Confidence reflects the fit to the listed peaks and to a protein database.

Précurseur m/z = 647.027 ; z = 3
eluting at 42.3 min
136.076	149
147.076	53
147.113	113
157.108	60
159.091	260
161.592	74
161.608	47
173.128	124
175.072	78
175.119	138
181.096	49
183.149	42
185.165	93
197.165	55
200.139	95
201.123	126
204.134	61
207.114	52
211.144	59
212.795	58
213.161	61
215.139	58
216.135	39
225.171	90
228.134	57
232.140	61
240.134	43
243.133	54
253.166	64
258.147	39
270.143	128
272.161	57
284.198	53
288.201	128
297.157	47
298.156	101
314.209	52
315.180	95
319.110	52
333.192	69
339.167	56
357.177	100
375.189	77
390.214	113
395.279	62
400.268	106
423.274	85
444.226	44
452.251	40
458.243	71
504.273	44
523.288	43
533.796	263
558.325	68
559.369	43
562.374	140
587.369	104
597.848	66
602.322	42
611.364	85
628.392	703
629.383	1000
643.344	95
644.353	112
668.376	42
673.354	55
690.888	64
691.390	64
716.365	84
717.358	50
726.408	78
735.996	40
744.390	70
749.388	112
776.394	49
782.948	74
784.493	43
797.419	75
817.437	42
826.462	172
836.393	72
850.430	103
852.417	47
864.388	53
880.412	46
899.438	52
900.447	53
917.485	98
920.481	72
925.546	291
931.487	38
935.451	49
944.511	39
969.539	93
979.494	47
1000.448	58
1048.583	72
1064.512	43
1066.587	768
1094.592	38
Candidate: SSISLAWKPPAKDGGSPIK
Chance of being right: 0.99
Share of listed intensity explained: 28% | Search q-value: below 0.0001 | Protein's organism: Mus musculus | Residues whose order the peaks leave open: P10-K12, G14-I18
Fragment annotation: 147.113: y1; 558.325: y6; 673.354: y7; 969.539: y10; 1066.587: y11; 533.796: y11^2; 597.848: y12^2; 690.888: y13^2; 726.408: y14^2; 782.948: y15^2; 826.462: y16^2; 175.072: b2; 375.189: b4; 1048.583: y11-H2O; 270.143: b3-H2O; 357.177: b4-H2O; 147.076: a2; 272.161: internal SLA; 314.209: internal ISL; 458.243: internal SLAW; 159.091: imm. W; 691.390: y13^2+i

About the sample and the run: The biological source of the sample is Mus musculus. For digestion, trypsin was used. Fragment spectra were generated by HCD and measured on Q Exactive HF.